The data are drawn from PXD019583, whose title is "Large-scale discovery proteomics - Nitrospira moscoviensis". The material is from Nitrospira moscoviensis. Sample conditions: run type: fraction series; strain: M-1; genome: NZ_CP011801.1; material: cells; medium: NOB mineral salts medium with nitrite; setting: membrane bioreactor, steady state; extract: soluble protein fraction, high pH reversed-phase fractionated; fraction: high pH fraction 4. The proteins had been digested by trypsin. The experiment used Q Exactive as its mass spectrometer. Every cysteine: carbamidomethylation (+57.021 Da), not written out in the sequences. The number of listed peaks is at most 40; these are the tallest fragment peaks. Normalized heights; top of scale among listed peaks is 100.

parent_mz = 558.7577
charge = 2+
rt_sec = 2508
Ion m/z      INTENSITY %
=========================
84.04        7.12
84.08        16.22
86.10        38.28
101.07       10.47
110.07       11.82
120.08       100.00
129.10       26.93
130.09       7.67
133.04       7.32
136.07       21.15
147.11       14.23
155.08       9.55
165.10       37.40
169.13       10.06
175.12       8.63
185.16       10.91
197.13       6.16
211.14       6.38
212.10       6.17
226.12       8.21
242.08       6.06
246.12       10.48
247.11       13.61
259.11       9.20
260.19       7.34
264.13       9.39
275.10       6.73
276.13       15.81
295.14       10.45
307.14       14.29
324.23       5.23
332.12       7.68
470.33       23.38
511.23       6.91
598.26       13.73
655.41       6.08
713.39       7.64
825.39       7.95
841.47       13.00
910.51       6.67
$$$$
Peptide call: QYGGLSGFCK
Reliability: high, 99%
PTMs: only the fixed ones | Theoretical neutral mass: 1115.5070 Da | Error: -5.5 ppm | Cleavages seen: 5 of 9 | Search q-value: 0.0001 | Taxon: Nitrospira moscoviensis
Peak labels:
120.08: imm. F
86.10: imm. L/I
129.10: y1-H2O
136.07: imm. Y
84.08: imm. K-NH3
307.14: y2
147.11: y1
598.26: y5
101.07: a1
264.13: a2
825.39: y8
332.12: b3-NH3
130.09: y1-NH3
133.04: imm. C(cam)
84.04: imm. Q-NH3
511.23: y4
275.10: b2-NH3